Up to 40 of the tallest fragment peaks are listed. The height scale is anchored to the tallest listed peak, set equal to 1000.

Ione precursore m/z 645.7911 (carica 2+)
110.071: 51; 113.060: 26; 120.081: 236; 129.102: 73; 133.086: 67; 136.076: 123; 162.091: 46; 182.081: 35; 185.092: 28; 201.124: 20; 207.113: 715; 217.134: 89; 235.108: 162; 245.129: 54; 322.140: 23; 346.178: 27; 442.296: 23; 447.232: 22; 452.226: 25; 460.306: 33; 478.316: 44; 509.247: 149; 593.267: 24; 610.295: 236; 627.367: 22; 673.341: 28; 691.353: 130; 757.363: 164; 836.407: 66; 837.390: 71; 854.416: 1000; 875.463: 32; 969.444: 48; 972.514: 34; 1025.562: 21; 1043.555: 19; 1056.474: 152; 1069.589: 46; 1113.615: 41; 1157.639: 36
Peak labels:
y1 +Y: 182.081
y4 +GGR: 452.226
y5 +G: 509.247
y6 +T: 610.295
y7 +F: 757.363
y8 +P: 854.416
y9 +D: 969.444
y10 +S: 1056.474
b2 +SF: 235.108
b3 +S: 322.140
y6-NH3: 593.267
y8-H2O: 836.407
y8-NH3: 837.390
a2: 207.113
internal PF-CO: 217.134
internal PF: 245.129
internal PFT: 346.178
imm(F): 120.081
imm(Y): 136.076
Plausible peptides:
#1 SFSDPFTGGGRY (very strong, 99%)
Modified residues: none | Molecular formula: C58H79N15O19 | Explained intensity: 80% | Protein match: Phospholipase A-2-activating protein (PLAA, Q9Y263) | Position in protein: 466-477 | Organism: Homo sapiens | Residues whose order the peaks leave open: S1-F2, G9-R11

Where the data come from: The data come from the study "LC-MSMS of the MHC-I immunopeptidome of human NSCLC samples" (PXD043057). The specimen is from Homo sapiens. Sample conditions: material: lung tumor tissue; clinical group: non-small cell lung carcinoma; extract: MHC class I immunoprecipitation (W6/32), eluted peptides. The experiment did not involve protease digestion of the sample. Which instrument? orbitrap.